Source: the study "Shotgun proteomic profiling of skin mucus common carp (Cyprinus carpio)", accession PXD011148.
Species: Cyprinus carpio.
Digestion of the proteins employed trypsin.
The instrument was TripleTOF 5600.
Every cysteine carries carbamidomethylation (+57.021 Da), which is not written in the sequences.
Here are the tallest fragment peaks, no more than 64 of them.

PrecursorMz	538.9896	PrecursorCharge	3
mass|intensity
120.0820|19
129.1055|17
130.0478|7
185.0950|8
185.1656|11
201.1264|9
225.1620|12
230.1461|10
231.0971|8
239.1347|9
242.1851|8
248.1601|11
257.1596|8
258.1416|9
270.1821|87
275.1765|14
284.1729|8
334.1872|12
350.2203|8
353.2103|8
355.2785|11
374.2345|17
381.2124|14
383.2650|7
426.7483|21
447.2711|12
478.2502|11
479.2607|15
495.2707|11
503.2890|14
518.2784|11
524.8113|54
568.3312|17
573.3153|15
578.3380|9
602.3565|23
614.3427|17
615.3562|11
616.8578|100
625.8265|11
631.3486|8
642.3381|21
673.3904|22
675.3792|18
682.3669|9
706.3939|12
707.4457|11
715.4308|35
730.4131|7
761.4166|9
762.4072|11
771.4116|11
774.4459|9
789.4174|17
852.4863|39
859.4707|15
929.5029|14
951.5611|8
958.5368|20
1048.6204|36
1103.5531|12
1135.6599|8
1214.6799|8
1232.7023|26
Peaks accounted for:
ion	m/z
y2 +QK	275.1765
y3 +V	374.2345
y4 +E	503.2890
y5 +V	602.3565
y6 +L	715.4308
y7 +H	852.4863
y7^2+	426.7483
y8 +V	951.5611
y9 +P	1048.6204
y9^2+	524.8113
y10 +S	1135.6599
y10^2+	568.3312
y11 +P	1232.7023
y11^2+	616.8578
y12^2+ +I	673.3904
b3 +LGV	270.1821
b4 +I	383.2650
y2-H2O	257.1596
y2-NH3	258.1416
y11-H2O	1214.6799
a3	242.1851
PVH internal	334.1872
VHL internal	350.2203
PSPV internal	381.2124
PVHL internal	447.2711
HLVE internal	479.2607
PVHLVE internal	675.3792
Rank 1: LGVIPSPVHLVEVQK
Estimated probability: 0.99
Modified residues: none; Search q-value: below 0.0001; Protein's organism: Cyprinus carpio; Stretches of unproven order: L1-V3, Q14-K15